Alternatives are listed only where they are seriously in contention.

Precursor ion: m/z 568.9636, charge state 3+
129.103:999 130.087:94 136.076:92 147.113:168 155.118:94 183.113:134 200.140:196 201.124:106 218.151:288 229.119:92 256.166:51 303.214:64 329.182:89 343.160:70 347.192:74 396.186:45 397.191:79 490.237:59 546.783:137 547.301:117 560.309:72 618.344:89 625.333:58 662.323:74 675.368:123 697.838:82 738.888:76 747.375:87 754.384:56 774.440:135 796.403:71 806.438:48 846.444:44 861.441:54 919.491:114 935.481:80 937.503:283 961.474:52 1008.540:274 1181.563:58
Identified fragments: 147.113 [y1 +K], 303.214 [y2 +R], 806.438 [y7], 935.481 [y8 +E], 738.888 [y13++], 796.403 [y14++ +D], 229.119 [b2 +LD], 343.160 [b3 +N], 129.103 [y1-H2O], 130.087 [y1-NH3], 201.124 [a2]
Sequence: LDNIDAKETSTVDRK (confidence 99%)
Mods: none
Calculated mass: 1703.8690 Da
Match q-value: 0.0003
Organism: Plasmodium falciparum
Precursor neutral mass: 1703.869 Da
Stretches of unproven order: I4-K7, T9-D13

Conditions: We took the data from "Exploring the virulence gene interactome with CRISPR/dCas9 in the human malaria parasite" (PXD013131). Organism: Plasmodium falciparum 3D7. Proteins were digested with trypsin. Note that the data were acquired on Q Exactive HF-X with HCD fragmentation.